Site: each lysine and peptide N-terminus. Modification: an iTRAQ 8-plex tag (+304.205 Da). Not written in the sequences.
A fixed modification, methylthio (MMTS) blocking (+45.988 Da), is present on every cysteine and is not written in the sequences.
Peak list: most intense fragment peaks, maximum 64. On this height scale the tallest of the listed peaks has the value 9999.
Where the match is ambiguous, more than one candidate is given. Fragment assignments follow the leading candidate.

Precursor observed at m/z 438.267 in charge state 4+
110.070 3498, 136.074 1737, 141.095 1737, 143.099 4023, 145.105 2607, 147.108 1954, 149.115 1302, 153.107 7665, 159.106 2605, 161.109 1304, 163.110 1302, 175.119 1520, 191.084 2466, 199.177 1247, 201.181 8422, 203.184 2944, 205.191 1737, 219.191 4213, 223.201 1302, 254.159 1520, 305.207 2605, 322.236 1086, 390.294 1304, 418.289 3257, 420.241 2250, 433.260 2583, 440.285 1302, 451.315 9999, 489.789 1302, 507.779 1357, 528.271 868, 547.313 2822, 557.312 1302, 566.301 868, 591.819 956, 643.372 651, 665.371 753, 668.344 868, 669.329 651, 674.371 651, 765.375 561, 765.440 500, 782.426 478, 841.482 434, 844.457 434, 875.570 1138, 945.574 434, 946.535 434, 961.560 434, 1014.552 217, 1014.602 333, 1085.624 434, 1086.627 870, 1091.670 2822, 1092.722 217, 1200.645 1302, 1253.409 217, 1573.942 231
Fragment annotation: {"y1": 451.315, "b1": 418.289, "b6": 1014.552, "b6++": 507.779, "b7++": 557.312, "b8": 1200.645, "b8-H2O++": 591.819, "a1": 390.294}
Peptide call: LPRPPCVSVK
P(correct): 90%
Formula: C64[13C]14H136N20[15N]2O18S2
Calculated monoisotopic mass: 1749.0255 Da
Cleavages seen: 5 of 9
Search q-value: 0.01
Protein: Specifically androgen-regulated gene protein (SARG, Q9BW04)
Protein positions: 569-578
Protein's organism: Homo sapiens
Neutral mass: 1749.039 Da

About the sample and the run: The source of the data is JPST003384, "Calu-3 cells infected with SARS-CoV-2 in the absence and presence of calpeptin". Sample source (organism): Homo sapiens. Sample details: strain: Calu-3; material: cells. Enzyme used for proteolysis: trypsin. Analysis was carried out on TripleTOF 5600.